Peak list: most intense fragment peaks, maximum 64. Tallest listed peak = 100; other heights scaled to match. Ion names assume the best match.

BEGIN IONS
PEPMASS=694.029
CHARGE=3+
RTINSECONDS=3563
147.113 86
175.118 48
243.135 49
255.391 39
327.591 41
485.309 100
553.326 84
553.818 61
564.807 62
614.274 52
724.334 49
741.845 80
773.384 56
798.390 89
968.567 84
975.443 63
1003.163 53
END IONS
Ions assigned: 147.113 -> y1; 243.135 -> EL internal; 485.309 -> y4; 553.326 -> y9++; 724.334 -> b7; 741.845 -> b13++; 798.390 -> b14++; 968.567 -> y8; 975.443 -> b9
First choice: MGADHVINHHQELLPQLK
Confidence: 90%
PTMs: none
Chemical formula: C91H146N28O26S
Monoisotopic mass: 2079.0684 Da
Matched intensity: 62%
Cleavages seen: 6 of 17
Protein: Zinc-type alcohol dehydrogenase-like protein (BATR1942_01760, A0ABM5LU97)
Position in protein: 191-208

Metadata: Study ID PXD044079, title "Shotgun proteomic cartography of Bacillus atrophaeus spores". The sample was taken from Bacillus atrophaeus ATCC 9372. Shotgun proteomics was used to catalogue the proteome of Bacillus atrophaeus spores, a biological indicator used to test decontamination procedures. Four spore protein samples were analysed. Conditions of this sample: strain: ATCC 9372; material: spores; extract: SDS-PAGE single band, trypsin digest. Digestion enzyme: trypsin. The mass spectrometer used for acquisition was Q Exactive HF.